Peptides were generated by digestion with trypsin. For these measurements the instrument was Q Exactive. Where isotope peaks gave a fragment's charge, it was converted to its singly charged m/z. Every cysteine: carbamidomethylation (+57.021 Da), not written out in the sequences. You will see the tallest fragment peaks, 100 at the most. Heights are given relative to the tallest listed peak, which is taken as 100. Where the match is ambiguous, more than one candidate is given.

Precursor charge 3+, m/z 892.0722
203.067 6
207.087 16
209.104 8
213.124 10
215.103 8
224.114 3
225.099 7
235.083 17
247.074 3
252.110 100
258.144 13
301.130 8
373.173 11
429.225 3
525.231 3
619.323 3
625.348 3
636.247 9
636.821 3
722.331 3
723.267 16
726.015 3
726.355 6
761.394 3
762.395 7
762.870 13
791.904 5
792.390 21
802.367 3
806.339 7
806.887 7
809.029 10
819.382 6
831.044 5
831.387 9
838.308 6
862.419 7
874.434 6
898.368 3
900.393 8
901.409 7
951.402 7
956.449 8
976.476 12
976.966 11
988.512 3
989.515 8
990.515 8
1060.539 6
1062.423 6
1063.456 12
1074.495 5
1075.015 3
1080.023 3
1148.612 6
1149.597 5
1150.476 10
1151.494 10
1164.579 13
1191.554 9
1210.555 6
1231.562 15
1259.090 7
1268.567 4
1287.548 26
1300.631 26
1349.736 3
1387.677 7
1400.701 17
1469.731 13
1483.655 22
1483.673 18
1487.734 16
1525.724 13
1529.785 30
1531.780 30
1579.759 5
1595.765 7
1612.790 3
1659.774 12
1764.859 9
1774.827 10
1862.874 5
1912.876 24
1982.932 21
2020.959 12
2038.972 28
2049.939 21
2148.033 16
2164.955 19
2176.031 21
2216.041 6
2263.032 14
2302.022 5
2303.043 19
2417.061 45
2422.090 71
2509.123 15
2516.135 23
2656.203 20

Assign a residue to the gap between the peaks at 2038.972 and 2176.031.
The interval measures 137.059 and matches histidine (H), residue mass 137.059.

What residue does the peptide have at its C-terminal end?
Phenylalanine (F)

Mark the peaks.
b_3 258.14
b_4 373.17
internal HYK 429.23
y_5 636.25
y_6 723.27
b_14(2+) 762.87
y_7 838.31
b_16(2+) 862.42
b_9 900.39
y_8 951.40
y_16(2+) 956.45
b_18(2+) 976.48
y_9-17 1062.42
b_10 1063.46
b_20-17(2+) 1080.02
y_10 1150.48
b_11 1191.55
y_11 1287.55
b_13 1387.68
y_13 1483.66
b_15 1595.77
y_15 1774.83
y_17 1982.93
b_19-18 2020.96
b_19 2038.97
a_20 2148.03
b_20 2176.03
y_20 2302.02
y_21 2417.06
b_22 2422.09
b_23 2509.12
y_22 2516.14

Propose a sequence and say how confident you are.
SAVDSTMAHYKPVHAQLDSHMDSF (99%)